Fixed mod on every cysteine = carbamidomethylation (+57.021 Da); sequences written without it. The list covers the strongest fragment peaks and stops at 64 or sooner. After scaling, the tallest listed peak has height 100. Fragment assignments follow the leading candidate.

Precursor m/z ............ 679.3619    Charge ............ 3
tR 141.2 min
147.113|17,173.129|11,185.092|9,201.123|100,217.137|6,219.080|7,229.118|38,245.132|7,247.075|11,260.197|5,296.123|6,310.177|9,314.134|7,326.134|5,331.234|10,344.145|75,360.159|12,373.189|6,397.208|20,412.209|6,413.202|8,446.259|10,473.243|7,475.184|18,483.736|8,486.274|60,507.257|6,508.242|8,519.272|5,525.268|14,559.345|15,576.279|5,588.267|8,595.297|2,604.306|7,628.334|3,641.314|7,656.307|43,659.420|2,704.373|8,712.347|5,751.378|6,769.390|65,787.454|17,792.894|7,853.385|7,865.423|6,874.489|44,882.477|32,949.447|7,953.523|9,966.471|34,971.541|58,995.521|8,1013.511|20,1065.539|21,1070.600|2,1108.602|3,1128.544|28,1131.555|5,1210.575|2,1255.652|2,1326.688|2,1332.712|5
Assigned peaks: 147.11 is y1 +K, 260.20 is y2 +L, 331.23 is y3 +A, 446.26 is y4 +D, 559.35 is y5 +L, 787.45 is y7 +EV, 874.49 is y8 +S, 971.54 is y9 +P, 486.27 is y9^2+, 1070.60 is y10 +V, 1332.71 is y12 +FD, 201.12 is b2 +LS, 576.28 is b5 +NFN, 704.37 is b6 +K, 966.47 is b8 +FD, 483.74 is b8^2+, 1065.54 is b9 +V, 953.52 is y9-18, 949.45 is b8-17, 173.13 is a2, 185.09 is int PS, 296.12 is int PSE-18, 314.13 is int PSE, 413.20 is int VPSE, 641.31 is int PSEVLD
Peptide candidates:
#1 LSNFNKFDVPSEVLDALK 0.99
Modified residues: none; Chemical formula: C93H146N22O29; Calculated monoisotopic mass: 2035.0626 Da; Bond coverage: 12 of 17; Source protein: CYTH domain-containing protein (CELE_F35D11.4, Q20034); Protein positions: 74-91; Stretches of unproven order: L1-S2, N3-N5, F7-D8, E12-V13
Probable co-eluting peptide: DLDMLLMQSYK, charge 2, m/z 678.83; its peaks: 229.12 is b2, 310.18 is y2, 344.15 is b3, 397.21 is y3, 475.18 is b4, 525.27 is y4, 588.27 is b5, 656.31 is y5, 769.39 is y6, 882.48 is y7, 1013.51 is y8, 1128.54 is y9

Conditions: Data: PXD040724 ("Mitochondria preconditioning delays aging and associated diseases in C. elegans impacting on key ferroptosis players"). organism=Caenorhabditis elegans. The enzyme used for digestion was trypsin. Data were collected on Q Exactive.